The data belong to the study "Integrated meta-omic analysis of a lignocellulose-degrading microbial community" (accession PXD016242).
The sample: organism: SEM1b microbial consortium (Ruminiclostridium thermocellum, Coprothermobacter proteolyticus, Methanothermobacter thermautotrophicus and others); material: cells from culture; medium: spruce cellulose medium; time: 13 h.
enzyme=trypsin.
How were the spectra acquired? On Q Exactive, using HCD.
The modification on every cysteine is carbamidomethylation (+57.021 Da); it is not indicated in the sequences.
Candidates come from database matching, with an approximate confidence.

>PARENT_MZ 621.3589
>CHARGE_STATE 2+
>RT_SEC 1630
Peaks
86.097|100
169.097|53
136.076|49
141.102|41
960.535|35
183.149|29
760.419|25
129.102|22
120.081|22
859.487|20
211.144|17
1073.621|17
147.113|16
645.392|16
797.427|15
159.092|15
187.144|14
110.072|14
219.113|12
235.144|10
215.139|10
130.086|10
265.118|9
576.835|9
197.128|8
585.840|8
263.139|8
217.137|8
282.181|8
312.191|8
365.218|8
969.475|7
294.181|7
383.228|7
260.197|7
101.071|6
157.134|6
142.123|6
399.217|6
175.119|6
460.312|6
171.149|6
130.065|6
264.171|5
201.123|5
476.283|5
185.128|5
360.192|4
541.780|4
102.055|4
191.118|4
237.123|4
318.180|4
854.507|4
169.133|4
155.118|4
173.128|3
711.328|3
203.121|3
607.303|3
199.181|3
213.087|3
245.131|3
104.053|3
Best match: APLTVDGQSLLK
Match probability: 0.99
Elemental formula: C55H96N14O18
Precursor error: +0.4 ppm
Intensity explained: 65%
Bond coverage: 9 of 11
Species: Coprothermobacter proteolyticus
Peak annotations: {"y1": 147.113, "y2": 260.197, "y4": 460.312, "y6": 645.392, "y7": 760.419, "y8": 859.487, "y9": 960.535, "y10": 1073.621, "y11^2": 585.840, "b2": 169.097, "b3": 282.181, "b4": 383.228, "y1-18": 129.102, "y1-17": 130.086, "y11-18^2": 576.835, "b3-18": 264.171, "b4-18": 365.218, "a2": 141.102, "int(TV-28)": 173.128, "int(PL-28)": 183.149, "int(LT-28)": 187.144, "int(LT-18)": 197.128, "int(TV)": 201.123, "int(PL)": 211.144, "int(LT)": 215.139, "int(PLT-18)": 294.181, "int(PLT)": 312.191, "imm L/I": 86.097, "imm Q": 101.071}